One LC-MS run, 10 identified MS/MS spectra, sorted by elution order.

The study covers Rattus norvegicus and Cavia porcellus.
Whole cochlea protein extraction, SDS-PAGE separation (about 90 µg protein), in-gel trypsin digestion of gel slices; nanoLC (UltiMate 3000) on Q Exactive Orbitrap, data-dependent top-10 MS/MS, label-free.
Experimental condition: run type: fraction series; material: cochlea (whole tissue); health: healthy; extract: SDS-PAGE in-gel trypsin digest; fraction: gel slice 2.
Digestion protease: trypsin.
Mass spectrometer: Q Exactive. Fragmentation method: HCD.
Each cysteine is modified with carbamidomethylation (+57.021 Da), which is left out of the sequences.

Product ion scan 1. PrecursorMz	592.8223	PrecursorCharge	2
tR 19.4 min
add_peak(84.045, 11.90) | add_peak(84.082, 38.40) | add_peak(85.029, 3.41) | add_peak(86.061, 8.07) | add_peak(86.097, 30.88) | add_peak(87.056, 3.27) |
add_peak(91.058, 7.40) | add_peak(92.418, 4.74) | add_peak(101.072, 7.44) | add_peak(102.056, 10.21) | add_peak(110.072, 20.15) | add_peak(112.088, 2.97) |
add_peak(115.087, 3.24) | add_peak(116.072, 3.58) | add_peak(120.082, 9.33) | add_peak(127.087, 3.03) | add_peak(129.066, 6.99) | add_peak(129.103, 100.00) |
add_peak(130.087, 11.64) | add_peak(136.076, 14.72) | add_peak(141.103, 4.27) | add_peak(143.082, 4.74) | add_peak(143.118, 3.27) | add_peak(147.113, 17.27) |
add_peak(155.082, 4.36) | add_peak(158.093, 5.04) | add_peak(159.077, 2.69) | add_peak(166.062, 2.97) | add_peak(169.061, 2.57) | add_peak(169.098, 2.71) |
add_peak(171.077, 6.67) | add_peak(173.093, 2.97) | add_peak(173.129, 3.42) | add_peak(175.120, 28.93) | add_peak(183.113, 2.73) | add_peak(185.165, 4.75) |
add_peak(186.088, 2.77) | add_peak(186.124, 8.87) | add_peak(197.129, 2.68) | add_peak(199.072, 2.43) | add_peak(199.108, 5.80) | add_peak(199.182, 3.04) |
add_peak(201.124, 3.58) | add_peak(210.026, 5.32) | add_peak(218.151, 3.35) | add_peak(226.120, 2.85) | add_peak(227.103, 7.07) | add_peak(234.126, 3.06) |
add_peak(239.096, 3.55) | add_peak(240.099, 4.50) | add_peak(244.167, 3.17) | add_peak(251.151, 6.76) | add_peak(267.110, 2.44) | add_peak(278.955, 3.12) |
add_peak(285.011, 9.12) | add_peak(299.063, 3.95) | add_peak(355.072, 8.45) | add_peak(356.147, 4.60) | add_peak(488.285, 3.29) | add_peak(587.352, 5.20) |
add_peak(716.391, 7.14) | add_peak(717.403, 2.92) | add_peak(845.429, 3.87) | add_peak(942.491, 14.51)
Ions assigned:
84.082 → immonium K-NH3
175.120 → y1
942.491 → y8
84.045 → immonium E-H2O
102.056 → immonium E
716.391 → y6
587.352 → y5
158.093 → y1-NH3
845.429 → y7
488.285 → y4
87.056 → a2
112.088 → immonium R-NH3
226.120 → b3-NH3
Matches:
#1 GGKPEEVVVDR | probable
PTMs: none
Calculated monoisotopic mass: 1183.6197 Da
Taxon: Cavia porcellus
Residues the ladder does not order: G1-K3, V8-D10

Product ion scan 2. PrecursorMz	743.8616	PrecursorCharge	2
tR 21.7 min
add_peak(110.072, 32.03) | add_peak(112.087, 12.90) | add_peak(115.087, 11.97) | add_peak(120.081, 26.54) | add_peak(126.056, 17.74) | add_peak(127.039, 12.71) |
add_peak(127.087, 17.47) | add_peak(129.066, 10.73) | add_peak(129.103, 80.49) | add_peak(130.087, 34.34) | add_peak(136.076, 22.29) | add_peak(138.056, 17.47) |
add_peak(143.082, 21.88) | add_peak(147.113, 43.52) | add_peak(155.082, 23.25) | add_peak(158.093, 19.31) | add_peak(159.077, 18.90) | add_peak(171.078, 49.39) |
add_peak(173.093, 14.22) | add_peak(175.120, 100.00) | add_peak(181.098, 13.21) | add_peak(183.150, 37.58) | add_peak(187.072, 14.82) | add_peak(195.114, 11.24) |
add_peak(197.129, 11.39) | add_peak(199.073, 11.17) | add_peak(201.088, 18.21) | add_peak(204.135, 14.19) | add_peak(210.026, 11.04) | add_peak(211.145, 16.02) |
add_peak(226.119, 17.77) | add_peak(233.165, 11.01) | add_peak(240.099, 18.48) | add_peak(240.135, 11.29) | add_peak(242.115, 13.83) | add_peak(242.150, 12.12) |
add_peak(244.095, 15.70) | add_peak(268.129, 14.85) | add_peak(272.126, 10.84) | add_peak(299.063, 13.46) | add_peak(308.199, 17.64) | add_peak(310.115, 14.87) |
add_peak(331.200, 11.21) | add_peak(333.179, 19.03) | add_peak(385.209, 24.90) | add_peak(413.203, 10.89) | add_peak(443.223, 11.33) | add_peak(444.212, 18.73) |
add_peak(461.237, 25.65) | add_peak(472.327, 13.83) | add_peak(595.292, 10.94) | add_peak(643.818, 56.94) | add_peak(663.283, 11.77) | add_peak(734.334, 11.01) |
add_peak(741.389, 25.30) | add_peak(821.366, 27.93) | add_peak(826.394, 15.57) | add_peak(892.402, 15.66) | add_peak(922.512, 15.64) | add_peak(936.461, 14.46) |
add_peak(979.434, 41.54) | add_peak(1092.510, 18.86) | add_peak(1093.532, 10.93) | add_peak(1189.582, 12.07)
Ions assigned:
129.103 → y1-H2O
643.818 → y13 2+
147.113 → y1
979.434 → y10
130.087 → y1-NH3
821.366 → y8
461.237 → y4
333.179 → y3
1092.510 → y11
444.212 → y4-NH3
201.088 → b2
308.199 → PPL internal
892.402 → y9
173.093 → a2
1189.582 → y12
443.223 → y4-H2O
734.334 → y7
595.292 → y12 2+
Matches:
#1 AEPPLSASASDQGEK | confident
PTMs: none
Calculated monoisotopic mass: 1485.6947 Da
Taxon: Cavia porcellus
Residues the ladder does not order: A1-E2, A9-D11, G13-E14

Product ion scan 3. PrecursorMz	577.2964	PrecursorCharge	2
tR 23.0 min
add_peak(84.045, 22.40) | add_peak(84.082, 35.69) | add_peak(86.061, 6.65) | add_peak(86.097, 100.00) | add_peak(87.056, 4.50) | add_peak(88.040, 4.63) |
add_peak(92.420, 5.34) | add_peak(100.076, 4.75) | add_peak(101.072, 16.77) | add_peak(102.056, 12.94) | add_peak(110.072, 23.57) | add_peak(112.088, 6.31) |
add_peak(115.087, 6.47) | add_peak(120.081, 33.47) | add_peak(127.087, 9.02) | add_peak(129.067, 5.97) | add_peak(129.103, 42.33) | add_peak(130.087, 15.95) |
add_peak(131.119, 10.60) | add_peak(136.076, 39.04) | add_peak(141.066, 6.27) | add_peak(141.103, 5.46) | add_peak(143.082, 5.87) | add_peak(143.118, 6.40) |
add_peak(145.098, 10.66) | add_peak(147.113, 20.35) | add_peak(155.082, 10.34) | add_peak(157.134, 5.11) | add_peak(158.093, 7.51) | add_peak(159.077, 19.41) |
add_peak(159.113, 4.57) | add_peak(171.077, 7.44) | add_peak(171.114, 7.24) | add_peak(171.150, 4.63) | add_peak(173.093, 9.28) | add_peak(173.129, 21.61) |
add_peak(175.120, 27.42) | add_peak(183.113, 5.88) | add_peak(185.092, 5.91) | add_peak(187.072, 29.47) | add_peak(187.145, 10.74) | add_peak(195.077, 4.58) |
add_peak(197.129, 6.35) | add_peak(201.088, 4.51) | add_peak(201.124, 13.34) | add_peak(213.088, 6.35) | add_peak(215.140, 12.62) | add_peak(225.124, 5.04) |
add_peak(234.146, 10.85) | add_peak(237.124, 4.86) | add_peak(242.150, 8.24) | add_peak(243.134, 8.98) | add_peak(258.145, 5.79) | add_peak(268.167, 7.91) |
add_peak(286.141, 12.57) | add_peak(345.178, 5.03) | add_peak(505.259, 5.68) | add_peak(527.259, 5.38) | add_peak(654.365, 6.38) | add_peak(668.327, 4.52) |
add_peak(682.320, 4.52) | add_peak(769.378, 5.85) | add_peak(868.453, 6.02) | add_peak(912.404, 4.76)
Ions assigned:
129.103 → y1-H2O
136.076 → immonium Y
84.082 → immonium K-NH3
187.072 → b2
84.045 → immonium E-H2O
147.113 → y1
159.077 → a2
130.087 → y1-NH3
102.056 → immonium E
286.141 → b3
234.146 → y2
769.378 → y7
258.145 → a3
505.259 → y5
345.178 → y3-H2O
88.040 → a1
668.327 → y6
Matches:
#1 DAVVTYAAESK | confident
PTMs: none
Calculated monoisotopic mass: 1152.5663 Da
Taxon: Cavia porcellus
Residues the ladder does not order: D1-A2, A7-E9

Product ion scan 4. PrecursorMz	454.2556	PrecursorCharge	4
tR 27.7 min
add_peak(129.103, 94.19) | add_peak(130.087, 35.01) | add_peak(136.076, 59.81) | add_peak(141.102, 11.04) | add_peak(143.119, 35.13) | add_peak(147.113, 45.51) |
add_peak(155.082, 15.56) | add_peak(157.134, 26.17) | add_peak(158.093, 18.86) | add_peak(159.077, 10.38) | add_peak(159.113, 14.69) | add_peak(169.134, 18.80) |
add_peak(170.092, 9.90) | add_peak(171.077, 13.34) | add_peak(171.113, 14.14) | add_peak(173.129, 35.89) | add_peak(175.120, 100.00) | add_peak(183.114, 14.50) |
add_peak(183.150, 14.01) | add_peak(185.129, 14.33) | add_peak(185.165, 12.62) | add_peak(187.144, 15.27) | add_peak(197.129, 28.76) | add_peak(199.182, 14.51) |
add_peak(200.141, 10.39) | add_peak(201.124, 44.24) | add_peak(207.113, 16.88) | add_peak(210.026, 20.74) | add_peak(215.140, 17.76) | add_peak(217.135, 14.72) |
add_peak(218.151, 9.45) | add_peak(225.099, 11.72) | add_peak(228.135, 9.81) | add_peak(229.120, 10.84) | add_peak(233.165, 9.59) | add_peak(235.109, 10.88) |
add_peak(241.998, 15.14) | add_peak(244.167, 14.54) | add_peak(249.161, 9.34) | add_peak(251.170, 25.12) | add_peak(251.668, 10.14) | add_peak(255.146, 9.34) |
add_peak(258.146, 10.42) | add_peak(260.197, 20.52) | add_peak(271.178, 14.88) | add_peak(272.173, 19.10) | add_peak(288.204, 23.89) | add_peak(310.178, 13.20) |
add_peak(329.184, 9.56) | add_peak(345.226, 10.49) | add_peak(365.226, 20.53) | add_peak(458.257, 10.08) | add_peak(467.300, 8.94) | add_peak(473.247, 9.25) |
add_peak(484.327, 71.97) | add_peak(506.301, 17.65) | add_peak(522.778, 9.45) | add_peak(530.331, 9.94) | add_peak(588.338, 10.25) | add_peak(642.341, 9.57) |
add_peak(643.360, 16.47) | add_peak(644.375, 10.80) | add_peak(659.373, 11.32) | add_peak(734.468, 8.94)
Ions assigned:
175.120 → y1
484.327 → y4
288.204 → y2
158.093 → y1-NH3
207.113 → a2
271.178 → y2-NH3
235.109 → b2
467.300 → y4-NH3
734.468 → y6
Matches:
#1 FSVSHSHQVAHIPVIR | probable
PTMs: none
Calculated monoisotopic mass: 1812.9747 Da
Taxon: Cavia porcellus
Residues the ladder does not order: F1-S2, V3-A10, H11-I12, P13-V14

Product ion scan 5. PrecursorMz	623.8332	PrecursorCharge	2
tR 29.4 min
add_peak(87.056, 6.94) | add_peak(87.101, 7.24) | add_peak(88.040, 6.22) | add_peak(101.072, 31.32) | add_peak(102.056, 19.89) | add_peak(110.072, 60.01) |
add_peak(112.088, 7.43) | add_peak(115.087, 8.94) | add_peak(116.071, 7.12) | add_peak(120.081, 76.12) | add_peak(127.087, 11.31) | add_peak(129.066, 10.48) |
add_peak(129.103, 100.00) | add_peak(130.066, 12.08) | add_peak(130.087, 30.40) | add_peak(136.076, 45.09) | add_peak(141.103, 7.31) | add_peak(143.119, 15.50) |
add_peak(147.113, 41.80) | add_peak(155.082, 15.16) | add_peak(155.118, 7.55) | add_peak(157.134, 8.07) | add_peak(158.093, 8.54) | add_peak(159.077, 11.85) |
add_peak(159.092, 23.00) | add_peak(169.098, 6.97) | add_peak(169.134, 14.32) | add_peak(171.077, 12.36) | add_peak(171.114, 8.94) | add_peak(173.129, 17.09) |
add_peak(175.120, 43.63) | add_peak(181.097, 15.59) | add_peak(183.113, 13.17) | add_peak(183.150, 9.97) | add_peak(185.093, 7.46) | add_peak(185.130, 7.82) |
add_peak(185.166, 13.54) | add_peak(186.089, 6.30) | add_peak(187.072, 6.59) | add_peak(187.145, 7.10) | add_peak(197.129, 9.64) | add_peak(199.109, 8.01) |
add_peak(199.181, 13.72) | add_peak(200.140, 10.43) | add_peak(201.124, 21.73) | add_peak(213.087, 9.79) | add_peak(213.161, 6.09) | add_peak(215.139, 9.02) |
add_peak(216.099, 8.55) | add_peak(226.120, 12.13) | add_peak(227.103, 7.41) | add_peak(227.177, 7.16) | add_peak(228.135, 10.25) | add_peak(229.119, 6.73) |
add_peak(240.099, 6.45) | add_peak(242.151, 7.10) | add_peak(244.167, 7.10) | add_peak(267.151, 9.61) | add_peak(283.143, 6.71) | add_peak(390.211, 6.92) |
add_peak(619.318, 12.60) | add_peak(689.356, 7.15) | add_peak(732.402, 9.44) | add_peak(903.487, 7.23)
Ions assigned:
175.120 → y1
181.097 → b2-CH4SO
158.093 → y1-NH3
112.088 → immonium R-NH3
903.487 → y8
689.356 → y6
87.056 → immonium N
390.211 → y3
88.040 → immonium D
Matches:
#1 M[+15.9949]PVTLALDNTR | probable
PTMs: oxidation on M1
Calculated monoisotopic mass: 1245.6387 Da
Taxon: Cavia porcellus
Residues the ladder does not order: M1-V3, T4-L5, A6-D8, N9-T10

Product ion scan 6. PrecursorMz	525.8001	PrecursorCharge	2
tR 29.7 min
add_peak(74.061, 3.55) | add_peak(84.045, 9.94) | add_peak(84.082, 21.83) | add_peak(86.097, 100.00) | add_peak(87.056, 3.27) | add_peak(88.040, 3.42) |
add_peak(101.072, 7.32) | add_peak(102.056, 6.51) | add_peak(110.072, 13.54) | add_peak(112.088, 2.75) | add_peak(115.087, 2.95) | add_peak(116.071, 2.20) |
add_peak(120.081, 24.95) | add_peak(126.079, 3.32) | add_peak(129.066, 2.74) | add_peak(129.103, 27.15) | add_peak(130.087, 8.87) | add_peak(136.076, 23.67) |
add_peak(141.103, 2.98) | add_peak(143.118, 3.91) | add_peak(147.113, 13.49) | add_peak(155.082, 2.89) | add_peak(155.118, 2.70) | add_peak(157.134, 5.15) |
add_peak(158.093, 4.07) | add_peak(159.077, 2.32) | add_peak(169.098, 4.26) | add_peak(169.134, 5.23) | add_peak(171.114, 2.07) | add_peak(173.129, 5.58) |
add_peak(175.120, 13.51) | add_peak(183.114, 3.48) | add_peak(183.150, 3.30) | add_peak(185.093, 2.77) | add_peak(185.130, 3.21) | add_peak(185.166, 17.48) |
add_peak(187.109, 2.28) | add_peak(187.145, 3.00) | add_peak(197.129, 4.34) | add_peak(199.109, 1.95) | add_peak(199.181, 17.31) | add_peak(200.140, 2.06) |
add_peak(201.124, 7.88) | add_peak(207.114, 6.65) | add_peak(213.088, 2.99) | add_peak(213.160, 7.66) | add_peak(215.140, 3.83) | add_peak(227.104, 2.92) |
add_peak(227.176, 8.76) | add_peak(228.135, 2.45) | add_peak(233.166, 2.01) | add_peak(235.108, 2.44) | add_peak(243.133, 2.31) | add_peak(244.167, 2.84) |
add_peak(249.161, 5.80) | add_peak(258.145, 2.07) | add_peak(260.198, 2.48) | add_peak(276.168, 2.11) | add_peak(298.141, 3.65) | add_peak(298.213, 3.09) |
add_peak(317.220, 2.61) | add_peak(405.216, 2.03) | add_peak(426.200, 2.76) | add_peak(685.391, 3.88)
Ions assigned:
86.097 → immonium L/I
129.103 → y1-H2O
120.081 → immonium F
84.082 → immonium K-NH3
185.166 → a2
147.113 → y1
84.045 → immonium E-H2O
130.087 → y1-NH3
213.160 → b2
102.056 → immonium E
317.220 → y3
260.198 → y2
258.145 → y5-H2O 2+
Matches:
#1 VLASFSEGLK | probable
PTMs: none
Calculated monoisotopic mass: 1049.5757 Da
Residues the ladder does not order: V1-L2, A3-E7

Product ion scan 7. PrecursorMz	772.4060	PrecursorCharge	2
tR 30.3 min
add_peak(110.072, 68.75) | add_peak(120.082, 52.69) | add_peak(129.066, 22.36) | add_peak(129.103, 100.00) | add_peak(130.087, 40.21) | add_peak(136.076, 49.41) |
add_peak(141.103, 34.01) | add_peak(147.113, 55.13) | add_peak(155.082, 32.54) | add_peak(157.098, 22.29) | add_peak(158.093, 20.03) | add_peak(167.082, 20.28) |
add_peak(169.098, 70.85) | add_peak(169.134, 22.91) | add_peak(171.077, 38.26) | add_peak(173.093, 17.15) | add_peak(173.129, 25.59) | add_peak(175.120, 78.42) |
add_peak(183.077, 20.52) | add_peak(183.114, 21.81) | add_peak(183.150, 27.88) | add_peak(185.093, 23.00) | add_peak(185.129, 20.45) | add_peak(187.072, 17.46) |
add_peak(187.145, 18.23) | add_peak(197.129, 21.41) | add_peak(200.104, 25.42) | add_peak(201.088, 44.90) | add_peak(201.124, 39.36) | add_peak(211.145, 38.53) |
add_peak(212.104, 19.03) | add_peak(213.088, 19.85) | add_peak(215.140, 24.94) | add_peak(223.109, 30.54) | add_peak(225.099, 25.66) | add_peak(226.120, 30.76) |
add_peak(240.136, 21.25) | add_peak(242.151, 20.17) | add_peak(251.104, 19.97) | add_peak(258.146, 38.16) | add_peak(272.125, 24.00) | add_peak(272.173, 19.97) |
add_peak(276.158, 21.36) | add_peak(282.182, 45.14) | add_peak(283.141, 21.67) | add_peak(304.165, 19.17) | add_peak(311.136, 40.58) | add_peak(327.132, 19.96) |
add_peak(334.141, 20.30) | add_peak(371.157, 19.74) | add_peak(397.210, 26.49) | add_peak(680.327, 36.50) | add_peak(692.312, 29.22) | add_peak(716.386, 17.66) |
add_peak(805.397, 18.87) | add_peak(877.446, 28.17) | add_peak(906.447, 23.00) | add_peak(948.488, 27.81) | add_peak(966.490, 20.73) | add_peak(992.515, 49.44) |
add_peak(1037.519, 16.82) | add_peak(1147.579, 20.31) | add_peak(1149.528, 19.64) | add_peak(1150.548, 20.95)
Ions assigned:
129.103 → y1-H2O
147.113 → y1
282.182 → b3
130.087 → y1-NH3
211.145 → b2
258.146 → y2-H2O
692.312 → y6
183.150 → a2
906.447 → y8
276.158 → y2
1149.528 → y10
805.397 → y7
Matches:
#1 IPAIDQTITEADEK | confident
PTMs: none
Calculated monoisotopic mass: 1542.7777 Da
Taxon: Cavia porcellus
Residues the ladder does not order: I1-P2, D5-Q6, T9-D12

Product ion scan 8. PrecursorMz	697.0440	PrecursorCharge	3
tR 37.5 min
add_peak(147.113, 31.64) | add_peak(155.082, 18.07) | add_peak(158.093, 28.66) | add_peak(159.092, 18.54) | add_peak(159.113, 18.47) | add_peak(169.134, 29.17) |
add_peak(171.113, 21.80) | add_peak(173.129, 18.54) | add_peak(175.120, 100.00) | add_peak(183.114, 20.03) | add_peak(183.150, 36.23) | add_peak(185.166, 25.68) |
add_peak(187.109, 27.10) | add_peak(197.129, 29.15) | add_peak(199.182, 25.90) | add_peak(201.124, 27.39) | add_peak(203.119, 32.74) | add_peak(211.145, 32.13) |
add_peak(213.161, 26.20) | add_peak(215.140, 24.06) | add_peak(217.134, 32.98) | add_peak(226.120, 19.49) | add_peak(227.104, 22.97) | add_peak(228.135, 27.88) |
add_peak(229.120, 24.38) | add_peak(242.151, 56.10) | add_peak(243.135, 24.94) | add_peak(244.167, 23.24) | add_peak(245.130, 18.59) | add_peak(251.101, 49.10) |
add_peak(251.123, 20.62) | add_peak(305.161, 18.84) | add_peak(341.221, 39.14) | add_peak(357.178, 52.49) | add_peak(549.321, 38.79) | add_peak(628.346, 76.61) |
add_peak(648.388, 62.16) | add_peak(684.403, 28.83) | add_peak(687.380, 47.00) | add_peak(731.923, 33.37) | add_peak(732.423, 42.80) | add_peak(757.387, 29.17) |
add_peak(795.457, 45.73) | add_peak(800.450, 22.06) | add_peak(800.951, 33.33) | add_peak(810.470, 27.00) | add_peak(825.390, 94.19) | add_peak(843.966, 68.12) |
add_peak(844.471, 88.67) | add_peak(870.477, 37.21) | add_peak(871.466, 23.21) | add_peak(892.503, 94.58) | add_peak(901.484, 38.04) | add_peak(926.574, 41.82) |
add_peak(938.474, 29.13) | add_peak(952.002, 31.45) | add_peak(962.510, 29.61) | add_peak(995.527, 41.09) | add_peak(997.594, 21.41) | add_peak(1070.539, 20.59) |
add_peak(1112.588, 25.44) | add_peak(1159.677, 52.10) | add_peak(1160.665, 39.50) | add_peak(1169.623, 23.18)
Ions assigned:
175.120 → y1
892.503 → y7
844.471 → y14 2+ M+1
843.966 → y14 2+
648.388 → y5
1159.677 → y10
795.457 → y6
732.423 → y12 2+ M+1
995.527 → y17 2+
549.321 → y4
901.484 → y15 2+
731.923 → y12 2+
800.951 → y13 2+ M+1
952.002 → y16 2+
158.093 → y1-NH3
187.109 → b2
800.450 → y13 2+
305.161 → y2-NH3
159.113 → a2
Matches:
#1 VSTDSHFRPGIPFVVQFR | confident
PTMs: none
Calculated monoisotopic mass: 2088.0905 Da
Taxon: Cavia porcellus
Residues the ladder does not order: F7-R8, P9-I11, V15-F17

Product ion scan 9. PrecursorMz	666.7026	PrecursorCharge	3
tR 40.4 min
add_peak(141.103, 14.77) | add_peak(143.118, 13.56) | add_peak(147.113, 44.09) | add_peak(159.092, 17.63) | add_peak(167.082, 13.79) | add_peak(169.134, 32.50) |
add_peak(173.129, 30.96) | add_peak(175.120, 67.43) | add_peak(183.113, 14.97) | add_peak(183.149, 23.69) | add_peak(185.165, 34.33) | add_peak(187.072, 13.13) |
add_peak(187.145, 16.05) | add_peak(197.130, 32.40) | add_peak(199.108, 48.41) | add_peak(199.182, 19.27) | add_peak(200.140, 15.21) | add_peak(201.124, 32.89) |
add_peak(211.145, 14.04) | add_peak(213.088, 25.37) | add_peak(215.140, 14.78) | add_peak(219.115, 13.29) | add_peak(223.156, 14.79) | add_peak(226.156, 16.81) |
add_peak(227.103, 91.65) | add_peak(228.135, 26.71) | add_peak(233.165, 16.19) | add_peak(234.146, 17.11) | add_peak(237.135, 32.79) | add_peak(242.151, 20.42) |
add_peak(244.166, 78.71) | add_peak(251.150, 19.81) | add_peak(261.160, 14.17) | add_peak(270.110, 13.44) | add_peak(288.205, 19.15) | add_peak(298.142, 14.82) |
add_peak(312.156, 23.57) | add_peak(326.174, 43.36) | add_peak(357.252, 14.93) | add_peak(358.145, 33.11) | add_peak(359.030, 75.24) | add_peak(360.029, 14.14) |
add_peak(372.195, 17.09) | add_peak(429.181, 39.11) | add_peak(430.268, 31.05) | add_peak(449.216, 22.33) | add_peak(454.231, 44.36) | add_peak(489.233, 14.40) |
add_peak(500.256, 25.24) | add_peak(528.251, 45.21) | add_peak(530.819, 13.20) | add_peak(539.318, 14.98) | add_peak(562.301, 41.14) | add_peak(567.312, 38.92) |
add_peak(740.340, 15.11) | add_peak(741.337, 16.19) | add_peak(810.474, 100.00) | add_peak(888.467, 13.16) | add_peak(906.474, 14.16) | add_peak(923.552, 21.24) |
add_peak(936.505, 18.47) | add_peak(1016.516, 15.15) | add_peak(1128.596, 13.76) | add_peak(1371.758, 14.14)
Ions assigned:
810.474 → y7
244.166 → y2
528.251 → b5
454.231 → PDIQ internal
147.113 → y1
326.174 → b3
562.301 → PDVHL internal
429.181 → PEMA internal
358.145 → PEM internal
169.134 → a2
197.130 → b2
500.256 → a5
312.156 → VPD internal
449.216 → PDVH internal
923.552 → y8
226.156 → y2-H2O
357.252 → y3
1371.758 → y12
530.819 → y9 2+
Matches:
#1 VPEMAVPDVHLPDIQLPK | confident
PTMs: none
Calculated monoisotopic mass: 1997.0656 Da
Taxon: Rattus norvegicus
Residues the ladder does not order: V1-P2, M4-A5, P7-V9, P12-Q15

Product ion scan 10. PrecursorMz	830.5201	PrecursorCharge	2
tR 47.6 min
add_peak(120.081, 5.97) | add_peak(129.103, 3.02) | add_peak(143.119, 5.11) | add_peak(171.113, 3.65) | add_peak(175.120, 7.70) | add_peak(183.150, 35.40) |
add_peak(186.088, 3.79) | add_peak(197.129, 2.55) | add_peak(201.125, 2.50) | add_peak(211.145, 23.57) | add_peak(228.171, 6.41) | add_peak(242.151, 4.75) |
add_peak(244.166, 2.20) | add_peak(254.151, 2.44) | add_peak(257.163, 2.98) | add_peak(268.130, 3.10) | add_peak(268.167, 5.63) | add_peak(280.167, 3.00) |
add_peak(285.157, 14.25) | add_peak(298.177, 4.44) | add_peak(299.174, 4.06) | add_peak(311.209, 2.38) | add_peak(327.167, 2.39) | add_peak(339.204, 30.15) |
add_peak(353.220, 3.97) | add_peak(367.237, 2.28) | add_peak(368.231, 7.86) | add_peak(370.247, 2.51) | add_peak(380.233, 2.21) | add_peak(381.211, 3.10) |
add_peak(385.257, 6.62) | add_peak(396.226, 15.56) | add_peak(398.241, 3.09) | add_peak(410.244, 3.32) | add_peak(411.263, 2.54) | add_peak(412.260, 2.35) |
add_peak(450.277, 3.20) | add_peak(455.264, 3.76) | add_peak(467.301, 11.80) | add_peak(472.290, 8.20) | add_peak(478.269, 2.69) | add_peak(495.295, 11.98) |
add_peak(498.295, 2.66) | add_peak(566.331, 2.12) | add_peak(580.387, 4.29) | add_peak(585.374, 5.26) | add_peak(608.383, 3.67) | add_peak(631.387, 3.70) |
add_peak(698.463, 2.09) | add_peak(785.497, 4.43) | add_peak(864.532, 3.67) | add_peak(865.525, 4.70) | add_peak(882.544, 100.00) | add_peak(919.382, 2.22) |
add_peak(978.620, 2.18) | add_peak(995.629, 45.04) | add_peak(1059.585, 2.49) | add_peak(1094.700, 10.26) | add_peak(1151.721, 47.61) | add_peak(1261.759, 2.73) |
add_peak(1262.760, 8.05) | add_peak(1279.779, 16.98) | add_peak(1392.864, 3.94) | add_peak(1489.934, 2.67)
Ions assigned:
882.544 → y8
1151.721 → y11
995.629 → y9
183.150 → PL-CO internal
339.204 → PLQ internal
211.145 → PL internal
1279.779 → y12
396.226 → PLQG internal
285.157 → QGV internal
495.295 → PLQGV internal
1094.700 → y10
472.290 → y4
1262.760 → y12-NH3
368.231 → y3-NH3
175.120 → y1
385.257 → y3
268.167 → b3
585.374 → y5
143.119 → a2
242.151 → LQ internal
865.525 → y8-NH3
298.177 → LPS internal
785.497 → y7
299.174 → LQG internal
1392.864 → y13
186.088 → QG internal
455.264 → y4-NH3
631.387 → y12-H2O 2+
608.383 → PLQGVL internal
864.532 → y8-H2O
171.113 → b2
398.241 → LQGV internal
280.167 → LPS-H2O internal
1261.759 → y12-H2O
498.295 → PSLLS internal
197.129 → VP internal
411.263 → LPSL internal
201.125 → SL internal
367.237 → GVLP internal
566.331 → b6
698.463 → y6
Matches:
#1 AVPLQGVLPSLLSPLR | confident
PTMs: none
Calculated monoisotopic mass: 1659.0083 Da
Taxon: Cavia porcellus
Residues the ladder does not order: A1-V2, P14-L15